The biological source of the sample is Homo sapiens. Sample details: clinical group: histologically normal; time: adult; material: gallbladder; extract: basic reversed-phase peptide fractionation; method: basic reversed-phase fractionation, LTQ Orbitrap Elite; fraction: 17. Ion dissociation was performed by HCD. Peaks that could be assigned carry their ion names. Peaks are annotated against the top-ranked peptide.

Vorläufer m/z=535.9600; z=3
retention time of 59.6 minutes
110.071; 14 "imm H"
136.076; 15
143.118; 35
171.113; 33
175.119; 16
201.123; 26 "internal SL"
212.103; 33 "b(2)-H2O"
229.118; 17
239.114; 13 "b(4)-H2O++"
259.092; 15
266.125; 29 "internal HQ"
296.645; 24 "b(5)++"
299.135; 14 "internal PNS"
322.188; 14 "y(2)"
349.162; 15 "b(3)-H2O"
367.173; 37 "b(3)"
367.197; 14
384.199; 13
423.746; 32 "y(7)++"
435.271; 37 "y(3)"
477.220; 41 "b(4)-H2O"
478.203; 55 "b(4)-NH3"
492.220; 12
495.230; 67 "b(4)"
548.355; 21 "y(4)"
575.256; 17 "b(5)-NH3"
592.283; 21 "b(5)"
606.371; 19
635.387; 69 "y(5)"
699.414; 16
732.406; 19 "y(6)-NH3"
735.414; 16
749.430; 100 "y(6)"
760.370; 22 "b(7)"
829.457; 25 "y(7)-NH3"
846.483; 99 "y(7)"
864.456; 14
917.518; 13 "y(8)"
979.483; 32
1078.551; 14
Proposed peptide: QTHQPPAPNSLIRF, probability 90%
Formula: C72H112N22O20; Calculated monoisotopic mass: 1604.8423 Da; Mass error: +9.9 ppm; Share of listed intensity explained: 75%; Cleavages seen: 10 of 13; Protein: Complement C1q subcomponent subunit C (C1QC, P02747); Position in protein: 127-140; Taxon: Homo sapiens; Order not shown by the fragments: Q1-H3, R13-F14